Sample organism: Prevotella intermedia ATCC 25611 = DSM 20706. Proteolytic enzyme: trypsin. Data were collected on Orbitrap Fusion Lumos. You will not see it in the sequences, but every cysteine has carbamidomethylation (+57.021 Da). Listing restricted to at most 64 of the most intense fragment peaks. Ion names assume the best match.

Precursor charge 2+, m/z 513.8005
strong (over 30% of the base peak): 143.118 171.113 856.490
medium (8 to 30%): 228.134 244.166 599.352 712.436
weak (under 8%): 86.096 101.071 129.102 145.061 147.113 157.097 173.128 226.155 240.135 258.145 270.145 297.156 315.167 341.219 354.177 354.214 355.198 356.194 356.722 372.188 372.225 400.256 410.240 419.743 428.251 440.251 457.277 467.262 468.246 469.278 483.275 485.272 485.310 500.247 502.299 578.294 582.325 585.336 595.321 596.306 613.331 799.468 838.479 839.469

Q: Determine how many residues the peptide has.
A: Length: 10 residues.

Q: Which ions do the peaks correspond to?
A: 147.113 [y1] | 502.299 [y4] | 599.352 [y5] | 712.436 [y6] | 356.722 [y6(2+)] | 856.490 [y8] | 171.113 [b2] | 258.145 [b3] | 315.167 [b4] | 428.251 [b5] | 129.102 [y1-H2O] | 485.272 [y4-NH3] | 582.325 [y5-NH3] | 838.479 [y8-H2O] | 839.469 [y8-NH3] | 419.743 [y8-H2O(2+)] | 240.135 [b3-H2O] | 297.156 [b4-H2O] | 410.240 [b5-H2O] | 143.118 [a2] | 400.256 [a5] | 145.061 [internal GS] | 228.134 [internal NI] | 355.198 [internal SGLP] | 356.194 [internal NIQ] | 86.096 [Imm-L/I] | 101.071 [Imm-Q]

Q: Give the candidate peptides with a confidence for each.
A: IGSGLPNIQK
Certainty: very high
Other candidates: none close

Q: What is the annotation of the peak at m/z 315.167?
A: Ion: b4. m/z: 315.167. Corresponds to the first 4 residues (IGSG), charge 1+.

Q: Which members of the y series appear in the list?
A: y1, y4, y5, y6 and y8.

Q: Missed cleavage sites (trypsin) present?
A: Count: 0.